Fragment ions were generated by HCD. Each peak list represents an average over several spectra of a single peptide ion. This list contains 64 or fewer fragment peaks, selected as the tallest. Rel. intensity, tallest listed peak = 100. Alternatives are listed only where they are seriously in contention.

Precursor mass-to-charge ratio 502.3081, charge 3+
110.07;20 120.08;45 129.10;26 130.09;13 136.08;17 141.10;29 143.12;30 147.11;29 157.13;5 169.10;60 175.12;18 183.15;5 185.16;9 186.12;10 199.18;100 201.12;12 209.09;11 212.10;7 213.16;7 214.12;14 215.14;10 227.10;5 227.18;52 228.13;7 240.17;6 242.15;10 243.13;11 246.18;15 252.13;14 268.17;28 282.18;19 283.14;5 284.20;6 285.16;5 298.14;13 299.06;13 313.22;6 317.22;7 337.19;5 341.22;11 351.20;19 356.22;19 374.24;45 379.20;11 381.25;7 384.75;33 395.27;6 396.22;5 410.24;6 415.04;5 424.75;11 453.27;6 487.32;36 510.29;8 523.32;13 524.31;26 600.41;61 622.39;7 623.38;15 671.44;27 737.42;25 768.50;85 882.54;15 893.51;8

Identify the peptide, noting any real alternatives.
1) IIEPAVNPALIGAVK (near certain, 99%)

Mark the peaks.
y1 at 147.11, y2 at 246.18, y3 at 317.22, y4 at 374.24, y5 at 487.32, y6 at 600.41, y7 at 671.44, y8 at 768.50, y8²⁺ at 384.75, y9 at 882.54, b2 at 227.18, b3 at 356.22, b4 at 453.27, b5 at 524.31, b6 at 623.38, b7 at 737.42, y1-H2O at 129.10, y1-NH3 at 130.09, a2 at 199.18, int. PA-CO at 141.10, int. PA at 169.10, int. VN-CO at 186.12, int. EP-H2O at 209.09, int. NP at 212.10, int. VN at 214.12, int. IE-CO at 215.14, int. EP at 227.10, int. GAV at 228.13, int. IGA at 242.15, int. IE at 243.13, int. PAV at 268.17, int. PAL at 282.18, int. NPA at 283.14, int. LIG at 284.20, int. AVN at 285.16, int. EPA at 298.14, int. IGAV at 341.22, int. PALI at 395.27, int. NPAL at 396.22, int. PALIGA at 523.32

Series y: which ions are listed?
y1, y2, y3, y4, y5, y6, y7, y8 and y9.

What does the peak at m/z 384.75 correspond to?
m/z 384.75 corresponds to y8²⁺, i.e. the last 8 residues (PALIGAVK), charge 2+.